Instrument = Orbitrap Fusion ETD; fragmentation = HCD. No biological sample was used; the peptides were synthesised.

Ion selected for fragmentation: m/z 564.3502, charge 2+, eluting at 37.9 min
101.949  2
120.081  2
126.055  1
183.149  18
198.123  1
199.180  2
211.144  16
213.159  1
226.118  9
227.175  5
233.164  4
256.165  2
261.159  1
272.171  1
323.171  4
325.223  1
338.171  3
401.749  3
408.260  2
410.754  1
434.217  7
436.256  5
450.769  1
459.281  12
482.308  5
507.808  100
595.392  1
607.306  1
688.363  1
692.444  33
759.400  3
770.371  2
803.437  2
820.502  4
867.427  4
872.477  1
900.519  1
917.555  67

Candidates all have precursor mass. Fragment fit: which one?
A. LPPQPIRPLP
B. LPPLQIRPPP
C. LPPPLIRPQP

Option: A; peptide: LPPQPIRPLP. Ion matches (b and y): 11 for A, 6 for B and 6 for C.

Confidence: near certain
Fragment ions: 507.808 y9²⁺; 917.555 y8; 692.444 y6; 183.149 a2; 211.144 b2; 459.281 y8²⁺; 226.118 internal-PQ; 482.308 y4; 436.256 b4; 820.502 y7; 323.171 internal-PPQ; 401.749 b7²⁺; 408.260 a4; 450.769 y8-NH3²⁺; 410.754 y7²⁺; 198.123 internal-PQ-CO; 595.392 y5